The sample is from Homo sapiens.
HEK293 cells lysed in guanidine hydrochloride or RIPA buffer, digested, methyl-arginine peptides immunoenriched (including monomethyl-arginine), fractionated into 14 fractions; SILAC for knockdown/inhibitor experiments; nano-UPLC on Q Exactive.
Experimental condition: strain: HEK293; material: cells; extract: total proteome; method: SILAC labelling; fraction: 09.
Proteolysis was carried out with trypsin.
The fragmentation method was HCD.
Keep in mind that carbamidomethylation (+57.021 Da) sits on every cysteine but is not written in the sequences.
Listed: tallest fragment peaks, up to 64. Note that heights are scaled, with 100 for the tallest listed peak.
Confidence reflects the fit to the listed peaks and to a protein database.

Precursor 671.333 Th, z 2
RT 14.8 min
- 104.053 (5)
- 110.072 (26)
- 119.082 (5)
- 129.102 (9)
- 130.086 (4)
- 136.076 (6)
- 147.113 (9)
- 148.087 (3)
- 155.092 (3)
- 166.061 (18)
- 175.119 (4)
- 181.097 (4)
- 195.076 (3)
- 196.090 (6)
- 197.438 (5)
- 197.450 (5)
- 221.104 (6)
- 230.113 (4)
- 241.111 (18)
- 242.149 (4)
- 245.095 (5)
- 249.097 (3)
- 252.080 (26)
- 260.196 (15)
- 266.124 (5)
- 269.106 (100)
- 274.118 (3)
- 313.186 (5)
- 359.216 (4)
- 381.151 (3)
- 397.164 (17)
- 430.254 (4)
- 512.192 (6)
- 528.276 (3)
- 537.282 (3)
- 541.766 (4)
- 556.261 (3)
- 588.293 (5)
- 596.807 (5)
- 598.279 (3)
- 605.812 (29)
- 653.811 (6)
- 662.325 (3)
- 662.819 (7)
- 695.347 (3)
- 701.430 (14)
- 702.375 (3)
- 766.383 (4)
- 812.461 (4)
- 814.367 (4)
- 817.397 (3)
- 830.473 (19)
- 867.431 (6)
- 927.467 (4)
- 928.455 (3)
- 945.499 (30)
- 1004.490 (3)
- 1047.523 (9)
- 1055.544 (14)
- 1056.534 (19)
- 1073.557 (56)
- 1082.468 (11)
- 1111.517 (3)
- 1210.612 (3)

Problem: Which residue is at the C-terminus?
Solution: K, lysine.

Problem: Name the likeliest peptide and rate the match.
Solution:
* MHQDEGLRDLK - 0.99

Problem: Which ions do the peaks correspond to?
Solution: 269.106 -> b2, 1073.557 -> y9, 945.499 -> y8, 605.812 -> y10²⁺, 110.072 -> immonium H, 1056.534 -> y9-NH3, 830.473 -> y7, 241.111 -> a2, 397.164 -> b3, 260.196 -> y2, 701.430 -> y6, 1055.544 -> y9-H2O, 1082.468 -> b9, 129.102 -> y1-H2O, 147.113 -> y1, 662.819 -> prec-NH3²⁺, 512.192 -> b4, 596.807 -> y10-H2O²⁺, 266.124 -> internal-HQ, 104.053 -> immonium M, 130.086 -> y1-NH3, 812.461 -> y7-H2O, 598.279 -> b10²⁺, 537.282 -> y9²⁺, 662.325 -> prec-H2O²⁺, 528.276 -> y9-H2O²⁺, 1210.612 -> y10, 381.151 -> internal-HQD

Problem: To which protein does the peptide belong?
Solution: Angiomotin (AMOT, Q4VCS5), residues 157 to 167.